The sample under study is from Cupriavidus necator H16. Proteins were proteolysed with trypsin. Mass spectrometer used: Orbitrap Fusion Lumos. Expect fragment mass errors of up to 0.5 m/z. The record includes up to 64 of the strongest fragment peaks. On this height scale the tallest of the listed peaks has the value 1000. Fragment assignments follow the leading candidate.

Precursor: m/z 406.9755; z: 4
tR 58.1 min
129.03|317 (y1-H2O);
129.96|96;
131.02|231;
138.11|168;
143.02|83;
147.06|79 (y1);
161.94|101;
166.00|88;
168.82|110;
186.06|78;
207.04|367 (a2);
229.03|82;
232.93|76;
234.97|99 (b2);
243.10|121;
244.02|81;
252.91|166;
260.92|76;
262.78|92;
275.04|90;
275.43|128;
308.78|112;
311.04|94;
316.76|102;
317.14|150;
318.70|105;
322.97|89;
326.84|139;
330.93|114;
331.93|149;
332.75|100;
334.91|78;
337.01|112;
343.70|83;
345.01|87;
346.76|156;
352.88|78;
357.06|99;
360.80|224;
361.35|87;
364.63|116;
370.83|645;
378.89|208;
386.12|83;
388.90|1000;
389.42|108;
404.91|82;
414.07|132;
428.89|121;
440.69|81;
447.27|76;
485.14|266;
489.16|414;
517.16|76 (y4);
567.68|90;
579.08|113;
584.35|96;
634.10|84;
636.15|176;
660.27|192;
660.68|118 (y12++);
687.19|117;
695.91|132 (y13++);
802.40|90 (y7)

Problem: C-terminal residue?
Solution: Lysine, written K.

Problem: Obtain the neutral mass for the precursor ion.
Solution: Neutral mass: 1623.873 Da; formula: (m/z − 1.00728) × 4.

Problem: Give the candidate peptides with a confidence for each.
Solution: FSAGQGFKDAVNKKK
Probability: 99%

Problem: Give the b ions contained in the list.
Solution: b2.

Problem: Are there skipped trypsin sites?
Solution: n = 3; after K8, K13 and K14.

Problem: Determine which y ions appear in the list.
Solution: y1, y4, y7, y12 and y13.

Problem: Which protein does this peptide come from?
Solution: DNA-binding protein HU family (hupB3, Q0K1U9), residues 79 to 93.